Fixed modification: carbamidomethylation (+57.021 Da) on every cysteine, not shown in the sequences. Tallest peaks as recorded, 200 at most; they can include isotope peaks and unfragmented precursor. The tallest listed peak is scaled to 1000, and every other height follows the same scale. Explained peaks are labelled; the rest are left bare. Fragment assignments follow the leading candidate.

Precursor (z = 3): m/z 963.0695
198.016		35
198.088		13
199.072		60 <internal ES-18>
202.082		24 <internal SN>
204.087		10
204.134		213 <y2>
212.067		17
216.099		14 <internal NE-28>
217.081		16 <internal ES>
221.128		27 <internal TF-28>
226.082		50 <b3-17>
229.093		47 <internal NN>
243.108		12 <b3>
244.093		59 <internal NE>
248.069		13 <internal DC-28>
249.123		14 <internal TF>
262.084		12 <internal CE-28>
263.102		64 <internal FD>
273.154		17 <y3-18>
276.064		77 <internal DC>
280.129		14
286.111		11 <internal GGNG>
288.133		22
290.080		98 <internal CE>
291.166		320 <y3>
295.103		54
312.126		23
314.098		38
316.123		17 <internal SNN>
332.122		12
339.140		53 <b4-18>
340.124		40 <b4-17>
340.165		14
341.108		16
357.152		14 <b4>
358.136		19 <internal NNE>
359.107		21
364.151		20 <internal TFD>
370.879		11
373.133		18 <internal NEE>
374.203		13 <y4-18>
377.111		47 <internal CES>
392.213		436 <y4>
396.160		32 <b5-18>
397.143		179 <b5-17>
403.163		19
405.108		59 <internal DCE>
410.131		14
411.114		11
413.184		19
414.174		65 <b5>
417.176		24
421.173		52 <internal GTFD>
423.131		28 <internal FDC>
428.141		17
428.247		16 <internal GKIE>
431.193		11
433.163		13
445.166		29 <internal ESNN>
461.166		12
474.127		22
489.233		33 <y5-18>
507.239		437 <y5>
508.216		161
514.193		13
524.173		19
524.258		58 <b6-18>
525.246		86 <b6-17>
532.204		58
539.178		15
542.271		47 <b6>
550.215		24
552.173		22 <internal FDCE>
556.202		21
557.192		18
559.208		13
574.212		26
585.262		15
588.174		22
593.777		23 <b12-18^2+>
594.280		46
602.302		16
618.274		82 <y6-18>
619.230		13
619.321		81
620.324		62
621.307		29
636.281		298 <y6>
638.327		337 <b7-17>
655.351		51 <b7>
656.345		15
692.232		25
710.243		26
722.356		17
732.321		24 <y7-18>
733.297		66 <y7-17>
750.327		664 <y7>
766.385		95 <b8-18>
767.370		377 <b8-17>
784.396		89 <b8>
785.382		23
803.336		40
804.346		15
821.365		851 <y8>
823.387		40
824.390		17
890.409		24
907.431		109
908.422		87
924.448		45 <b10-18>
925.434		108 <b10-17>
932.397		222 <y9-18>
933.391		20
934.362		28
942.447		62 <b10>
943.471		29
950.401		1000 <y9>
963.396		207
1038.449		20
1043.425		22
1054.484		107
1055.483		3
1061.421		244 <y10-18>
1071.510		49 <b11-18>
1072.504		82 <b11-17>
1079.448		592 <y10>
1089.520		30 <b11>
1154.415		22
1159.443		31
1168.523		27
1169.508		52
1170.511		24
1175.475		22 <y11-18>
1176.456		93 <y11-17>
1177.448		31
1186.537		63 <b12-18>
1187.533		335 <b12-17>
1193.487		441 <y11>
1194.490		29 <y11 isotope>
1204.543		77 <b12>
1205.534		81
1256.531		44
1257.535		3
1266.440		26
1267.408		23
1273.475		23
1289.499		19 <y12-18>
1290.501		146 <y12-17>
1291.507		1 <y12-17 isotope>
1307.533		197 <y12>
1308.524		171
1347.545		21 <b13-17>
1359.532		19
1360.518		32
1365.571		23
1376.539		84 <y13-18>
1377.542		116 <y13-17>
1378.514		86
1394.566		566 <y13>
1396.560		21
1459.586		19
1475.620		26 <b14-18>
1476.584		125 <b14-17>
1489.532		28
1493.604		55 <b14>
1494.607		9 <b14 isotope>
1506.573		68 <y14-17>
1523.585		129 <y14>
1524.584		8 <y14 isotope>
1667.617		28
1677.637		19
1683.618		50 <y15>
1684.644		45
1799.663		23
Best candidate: QGGNGKIEGTFDCESNNEEANEDTSGK
Est. probability: 99%
PTMs: only the fixed ones; Elemental formula: C113H175N35O52S; Theoretical neutral mass: 2886.1846 Da; Share of listed intensity explained: 79%; Cleavages seen: 22 of 26; From protein: Uncharacterized protein (SMACR_05542, A0A8S9A1P9); Protein's organism: Sordaria macrospora

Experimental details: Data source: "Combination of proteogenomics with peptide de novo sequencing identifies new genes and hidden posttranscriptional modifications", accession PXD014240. The sample derives from Sordaria macrospora. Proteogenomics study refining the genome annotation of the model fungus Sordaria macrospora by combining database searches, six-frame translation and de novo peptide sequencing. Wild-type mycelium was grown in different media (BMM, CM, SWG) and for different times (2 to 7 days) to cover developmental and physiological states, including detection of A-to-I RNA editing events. Conditions of this sample: strain: R19027 (wild type); genotype: wild type; genome: PRJNA391581; material: mycelium; time: 7 days; medium: BMM liquid medium; method: trypsin digestion, pH 8. Protein digestion was performed with trypsin.